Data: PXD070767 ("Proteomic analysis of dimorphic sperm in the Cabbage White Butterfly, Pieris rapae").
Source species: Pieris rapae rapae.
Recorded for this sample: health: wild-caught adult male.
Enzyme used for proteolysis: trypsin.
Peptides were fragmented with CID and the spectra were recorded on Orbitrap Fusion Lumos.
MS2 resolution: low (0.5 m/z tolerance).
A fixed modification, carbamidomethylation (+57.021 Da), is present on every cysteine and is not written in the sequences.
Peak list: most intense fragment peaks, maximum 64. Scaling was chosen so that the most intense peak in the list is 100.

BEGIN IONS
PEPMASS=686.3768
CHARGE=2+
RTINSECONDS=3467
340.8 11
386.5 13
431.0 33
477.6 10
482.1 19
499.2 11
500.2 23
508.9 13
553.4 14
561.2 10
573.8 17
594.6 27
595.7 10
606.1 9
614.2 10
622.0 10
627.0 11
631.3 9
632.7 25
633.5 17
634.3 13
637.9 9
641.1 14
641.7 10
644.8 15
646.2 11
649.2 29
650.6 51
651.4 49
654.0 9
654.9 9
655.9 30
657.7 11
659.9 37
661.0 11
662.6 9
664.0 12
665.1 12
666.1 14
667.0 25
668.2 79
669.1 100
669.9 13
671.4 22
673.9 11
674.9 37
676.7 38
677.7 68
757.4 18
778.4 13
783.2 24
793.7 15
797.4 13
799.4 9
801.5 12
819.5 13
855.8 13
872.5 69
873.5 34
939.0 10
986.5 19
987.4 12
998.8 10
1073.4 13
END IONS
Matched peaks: y8 at 872.5; precursor-H2O^2+ at 677.7; y8 M+1 at 873.5; b5 at 500.2; y9 at 986.5; b5-H2O at 482.1; y7-H2O at 757.4; y10 at 1073.4; y9 M+1 at 987.4; y5 at 561.2
Shortlist: {"ALNSNPTLATIEK": "99%"}
PTMs: none
Calculated monoisotopic mass: 1370.7405 Da
Mass error: -1.1 ppm
Explained intensity: 21%
Protein: Myosin light chain alkali (PIBRA_LOCUS1980, A0A9P0SZX1)
Location: 38-50
Precursor neutral mass: 1370.739 Da
Stretches of unproven order: A1-N3, P6-L8, A9-K13